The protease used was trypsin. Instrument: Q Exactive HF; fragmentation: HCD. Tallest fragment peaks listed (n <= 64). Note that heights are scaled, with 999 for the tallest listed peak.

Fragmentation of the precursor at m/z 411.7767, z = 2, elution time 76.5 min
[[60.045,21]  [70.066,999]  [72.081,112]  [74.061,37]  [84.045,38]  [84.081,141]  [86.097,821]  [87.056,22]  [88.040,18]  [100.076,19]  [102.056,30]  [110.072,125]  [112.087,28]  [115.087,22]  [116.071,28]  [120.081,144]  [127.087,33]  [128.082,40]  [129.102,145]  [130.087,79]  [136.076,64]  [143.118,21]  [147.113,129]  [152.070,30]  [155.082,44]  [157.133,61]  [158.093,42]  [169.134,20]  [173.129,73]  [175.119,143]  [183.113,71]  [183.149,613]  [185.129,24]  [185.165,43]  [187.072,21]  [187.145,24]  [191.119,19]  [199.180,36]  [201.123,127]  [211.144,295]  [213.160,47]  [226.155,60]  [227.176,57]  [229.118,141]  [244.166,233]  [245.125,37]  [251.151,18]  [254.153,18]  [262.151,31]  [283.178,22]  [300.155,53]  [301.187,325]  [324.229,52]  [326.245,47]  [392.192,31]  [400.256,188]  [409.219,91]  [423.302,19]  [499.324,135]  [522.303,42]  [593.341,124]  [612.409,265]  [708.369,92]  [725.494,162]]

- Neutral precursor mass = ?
  M = (m/z − 1.00728) × 2 = 821.539 Da.

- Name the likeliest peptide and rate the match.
  PLIVVGPK
Conf.: 99%
Next best: none in contention

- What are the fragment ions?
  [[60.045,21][unassigned]  [70.066,999][Imm-P]  [72.081,112][Imm-V]  [74.061,37][unassigned]  [84.045,38][unassigned]  [84.081,141][Imm-K-17]  [86.097,821][Imm-L/I]  [87.056,22][unassigned]  [88.040,18][unassigned]  [100.076,19][unassigned]  [102.056,30][unassigned]  [110.072,125][unassigned]  [112.087,28][unassigned]  [115.087,22][unassigned]  [116.071,28][unassigned]  [120.081,144][unassigned]  [127.087,33][internal GP-28]  [128.082,40][unassigned]  [129.102,145][y(1)-18]  [130.087,79][y(1)-17]  [136.076,64][unassigned]  [143.118,21][unassigned]  [147.113,129][y(1)]  [152.070,30][unassigned]  [155.082,44][internal GP]  [157.133,61][unassigned]  [158.093,42][unassigned]  [169.134,20][unassigned]  [173.129,73][unassigned]  [175.119,143][unassigned]  [183.113,71][unassigned]  [183.149,613][a(2)]  [185.129,24][unassigned]  [185.165,43][internal IV-28]  [187.072,21][unassigned]  [187.145,24][unassigned]  [191.119,19][unassigned]  [199.180,36][internal LI-28]  [201.123,127][unassigned]  [211.144,295][b(2)]  [213.160,47][internal IV]  [226.155,60][y(2)-18]  [227.176,57][internal LI]  [229.118,141][unassigned]  [244.166,233][y(2)]  [245.125,37][unassigned]  [251.151,18][unassigned]  [254.153,18][internal VGP]  [262.151,31][unassigned]  [283.178,22][y(3)-18]  [300.155,53][unassigned]  [301.187,325][y(3)]  [324.229,52][b(3)]  [326.245,47][internal LIV]  [392.192,31][unassigned]  [400.256,188][y(4)]  [409.219,91][unassigned]  [423.302,19][b(4)]  [499.324,135][y(5)]  [522.303,42][unassigned]  [593.341,124][unassigned]  [612.409,265][y(6)]  [708.369,92][unassigned]  [725.494,162][y(7)]]

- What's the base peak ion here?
  At m/z 70.066: Imm-P, corresponding to the immonium ion of proline.